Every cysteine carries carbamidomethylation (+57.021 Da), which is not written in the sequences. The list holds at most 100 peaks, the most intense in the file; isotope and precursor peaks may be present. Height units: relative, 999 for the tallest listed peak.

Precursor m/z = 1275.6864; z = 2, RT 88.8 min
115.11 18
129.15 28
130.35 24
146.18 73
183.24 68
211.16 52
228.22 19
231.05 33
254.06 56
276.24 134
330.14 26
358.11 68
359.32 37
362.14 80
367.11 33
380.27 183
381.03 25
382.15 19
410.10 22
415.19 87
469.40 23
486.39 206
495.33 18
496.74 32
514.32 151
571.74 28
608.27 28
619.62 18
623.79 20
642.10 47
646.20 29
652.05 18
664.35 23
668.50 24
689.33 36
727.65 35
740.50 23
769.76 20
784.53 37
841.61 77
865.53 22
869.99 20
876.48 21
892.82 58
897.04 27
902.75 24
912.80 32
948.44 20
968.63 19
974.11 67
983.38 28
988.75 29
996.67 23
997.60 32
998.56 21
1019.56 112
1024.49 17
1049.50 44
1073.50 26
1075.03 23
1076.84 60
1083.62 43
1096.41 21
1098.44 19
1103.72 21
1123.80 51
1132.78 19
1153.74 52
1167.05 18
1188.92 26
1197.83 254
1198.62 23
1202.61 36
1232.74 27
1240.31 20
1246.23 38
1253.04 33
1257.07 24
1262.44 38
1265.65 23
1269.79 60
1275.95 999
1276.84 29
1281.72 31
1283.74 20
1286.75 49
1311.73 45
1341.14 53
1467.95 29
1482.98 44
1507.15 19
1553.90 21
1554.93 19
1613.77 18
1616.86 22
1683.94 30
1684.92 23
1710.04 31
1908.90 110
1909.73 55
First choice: GVPIFKPEEAAAAADELGGPVWVVK (very strong)
Calculated monoisotopic mass: 2549.3530 Da
Bond coverage: 13 of 24
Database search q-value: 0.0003
Protein: Succinate--CoA ligase [ADP-forming] subunit beta (sucC, A0A1S1P7B2)
Residues: 22-46
Organism: Methylorubrum extorquens
Neutral mass: 2549.358 Da
Order not fixed by the main ion series: G1-V2, P7-E9, A14-D15, E16-L17, P20-W22, V23-K25
Fragment matches: 228.22: y2-H2O, 254.06: b3, 367.11: b4, 486.39: a5, 514.32: b5, 727.65: y6, 784.53: y7, 841.61: y8, 997.60: b9, 998.56: b9 M+1, 1083.62: y10, 1103.72: b22²⁺, 1197.83: y23²⁺, 1269.79: y12, 1281.72: b13, 1467.95: b15, 1482.98: y15, 1553.90: y16, 1554.93: y16 M+1, 1710.04: b17, 1908.90: y19, 1909.73: y19 M+1

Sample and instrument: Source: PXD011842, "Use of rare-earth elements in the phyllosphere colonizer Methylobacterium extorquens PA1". Source organism: Methylorubrum extorquens PA1. Protein cleavage by trypsin. The spectra come from Orbitrap Fusion, and fragmentation was by HCD. Fragment m/z values are accurate only to about 0.5.